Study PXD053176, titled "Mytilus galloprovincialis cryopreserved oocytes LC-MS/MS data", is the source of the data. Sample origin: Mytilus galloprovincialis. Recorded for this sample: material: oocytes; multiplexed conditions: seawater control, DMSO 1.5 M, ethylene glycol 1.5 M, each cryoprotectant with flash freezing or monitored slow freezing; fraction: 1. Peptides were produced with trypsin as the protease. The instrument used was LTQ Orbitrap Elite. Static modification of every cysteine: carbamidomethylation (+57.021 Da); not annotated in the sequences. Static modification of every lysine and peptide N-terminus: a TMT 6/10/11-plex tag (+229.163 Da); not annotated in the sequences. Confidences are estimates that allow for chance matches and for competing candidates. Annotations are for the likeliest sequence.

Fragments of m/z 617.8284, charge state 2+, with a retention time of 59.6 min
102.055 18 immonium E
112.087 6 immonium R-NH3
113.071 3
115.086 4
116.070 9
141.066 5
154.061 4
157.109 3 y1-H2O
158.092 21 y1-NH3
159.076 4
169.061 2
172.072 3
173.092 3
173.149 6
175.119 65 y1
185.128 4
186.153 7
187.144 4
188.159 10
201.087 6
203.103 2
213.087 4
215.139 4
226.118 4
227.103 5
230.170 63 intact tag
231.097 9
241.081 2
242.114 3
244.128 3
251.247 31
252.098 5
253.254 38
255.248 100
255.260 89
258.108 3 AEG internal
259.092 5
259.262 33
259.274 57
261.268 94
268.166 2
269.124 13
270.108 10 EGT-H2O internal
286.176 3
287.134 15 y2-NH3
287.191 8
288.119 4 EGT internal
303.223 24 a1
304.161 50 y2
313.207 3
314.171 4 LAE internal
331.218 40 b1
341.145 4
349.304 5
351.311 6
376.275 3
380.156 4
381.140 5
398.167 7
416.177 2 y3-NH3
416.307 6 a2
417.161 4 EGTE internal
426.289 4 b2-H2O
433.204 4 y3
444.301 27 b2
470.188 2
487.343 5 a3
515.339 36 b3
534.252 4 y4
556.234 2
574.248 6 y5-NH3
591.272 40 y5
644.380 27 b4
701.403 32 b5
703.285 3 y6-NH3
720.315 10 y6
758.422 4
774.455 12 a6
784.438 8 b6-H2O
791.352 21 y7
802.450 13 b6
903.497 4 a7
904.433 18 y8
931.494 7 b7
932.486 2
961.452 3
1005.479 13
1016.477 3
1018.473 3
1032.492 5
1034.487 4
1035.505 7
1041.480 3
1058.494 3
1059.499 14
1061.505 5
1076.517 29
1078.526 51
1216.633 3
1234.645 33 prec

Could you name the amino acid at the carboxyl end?
Residue: arginine (R).

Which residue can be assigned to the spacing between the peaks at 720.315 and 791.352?
The observed gap, 71.037, agrees with the residue mass of alanine (A), 71.037.

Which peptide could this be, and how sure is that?
- TLAEGTEER, 0.99

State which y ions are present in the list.
y1, y2, y3, y4, y5, y6, y7 and y8.

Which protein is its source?
Peptidyl-prolyl cis-trans isomerase (MGAL_10B022338, A0A8B6C6Z2), residues 61 to 69.